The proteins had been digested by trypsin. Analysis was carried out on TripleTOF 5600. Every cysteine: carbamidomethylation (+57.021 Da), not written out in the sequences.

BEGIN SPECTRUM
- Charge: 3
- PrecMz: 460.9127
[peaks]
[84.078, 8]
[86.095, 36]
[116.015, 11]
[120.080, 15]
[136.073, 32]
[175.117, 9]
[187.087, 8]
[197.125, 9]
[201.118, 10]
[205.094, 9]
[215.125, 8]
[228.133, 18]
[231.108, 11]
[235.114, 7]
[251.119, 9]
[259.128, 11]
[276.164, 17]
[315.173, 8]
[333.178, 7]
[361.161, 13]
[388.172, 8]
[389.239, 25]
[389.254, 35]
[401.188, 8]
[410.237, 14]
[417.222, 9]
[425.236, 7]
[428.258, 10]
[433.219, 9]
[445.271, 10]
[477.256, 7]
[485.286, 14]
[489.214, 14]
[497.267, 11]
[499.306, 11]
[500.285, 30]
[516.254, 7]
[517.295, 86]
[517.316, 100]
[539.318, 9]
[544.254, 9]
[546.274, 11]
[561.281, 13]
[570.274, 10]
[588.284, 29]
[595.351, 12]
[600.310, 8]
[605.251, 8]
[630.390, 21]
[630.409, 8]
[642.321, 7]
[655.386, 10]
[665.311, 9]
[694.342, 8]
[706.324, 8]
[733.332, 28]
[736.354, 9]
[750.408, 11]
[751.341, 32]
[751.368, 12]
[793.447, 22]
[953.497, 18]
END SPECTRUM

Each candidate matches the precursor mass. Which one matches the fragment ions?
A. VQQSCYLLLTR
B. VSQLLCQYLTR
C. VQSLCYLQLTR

VQSLCYLQLTR, choice C.

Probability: 0.99
Fragment matches:
ion	m/z
y(1)	175.117
y(2)	276.164
y(3)	389.254
y(4)	517.316
y(5)	630.390
y(6)	793.447
y(7)	953.497
y(7)^2	477.256
b(2)	228.133
b(4)	428.258
b(5)	588.284
b(6)	751.341
y(4)-18	499.306
y(4)-17	500.285
b(4)-18	410.237
b(5)-18	570.274
b(6)-18	733.332
internal-QSLC	489.214
imm. L/I	86.095
imm. Y	136.073